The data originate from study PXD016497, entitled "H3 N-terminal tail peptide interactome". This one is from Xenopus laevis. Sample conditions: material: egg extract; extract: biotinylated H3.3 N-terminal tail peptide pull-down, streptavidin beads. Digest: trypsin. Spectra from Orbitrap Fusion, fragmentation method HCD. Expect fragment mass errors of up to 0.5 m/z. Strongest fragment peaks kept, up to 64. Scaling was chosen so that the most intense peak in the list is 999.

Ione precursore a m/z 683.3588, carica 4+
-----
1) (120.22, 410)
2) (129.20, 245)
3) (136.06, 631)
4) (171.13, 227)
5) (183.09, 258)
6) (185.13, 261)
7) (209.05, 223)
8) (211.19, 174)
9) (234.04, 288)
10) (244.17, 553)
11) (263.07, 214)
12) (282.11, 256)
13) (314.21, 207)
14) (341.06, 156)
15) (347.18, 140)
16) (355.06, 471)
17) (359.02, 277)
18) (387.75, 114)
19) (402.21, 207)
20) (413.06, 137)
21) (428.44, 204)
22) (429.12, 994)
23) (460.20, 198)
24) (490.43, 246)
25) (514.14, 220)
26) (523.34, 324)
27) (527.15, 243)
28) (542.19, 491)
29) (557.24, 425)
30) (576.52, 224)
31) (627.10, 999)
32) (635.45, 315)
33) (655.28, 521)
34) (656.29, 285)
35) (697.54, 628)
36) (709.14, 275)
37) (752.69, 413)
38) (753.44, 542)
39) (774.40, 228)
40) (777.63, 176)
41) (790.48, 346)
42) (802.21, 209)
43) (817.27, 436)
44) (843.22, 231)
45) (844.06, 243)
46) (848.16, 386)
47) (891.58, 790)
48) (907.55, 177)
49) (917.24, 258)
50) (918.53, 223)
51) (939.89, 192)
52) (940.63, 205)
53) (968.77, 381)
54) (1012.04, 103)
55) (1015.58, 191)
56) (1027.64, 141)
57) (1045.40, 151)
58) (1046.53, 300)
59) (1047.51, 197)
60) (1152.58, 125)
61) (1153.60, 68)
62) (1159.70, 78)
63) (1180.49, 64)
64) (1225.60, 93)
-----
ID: AHYGLLFDEYQGLAHLEALELLSK (very high)
Elemental formula: C127H192N30O37
Calculated mass: 2729.4065 Da
Bonds covered: 14 of 23
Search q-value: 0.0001
Observed mass: 2729.406 Da
Residues the ladder does not order: A1-H2, Y10-Q11, G12-A14, L16-E20, S23-K24
Labelled peaks: b4 at 429.12; Y immonium at 136.06; y13^2 at 697.54; b6 at 655.28; b5 at 542.19; b9 at 1046.53; y2 at 234.04; b6 M+1 at 656.29; b8 at 917.24; y15^2 at 843.22; a7 at 774.40; b2 at 209.05; b7 at 802.21; y4 at 460.20; b9 M+1 at 1047.51; y9 at 1015.58; y16^2 at 907.55; y3 at 347.18; y10 at 1152.58; y10 M+1 at 1153.60; y21^2 at 1180.49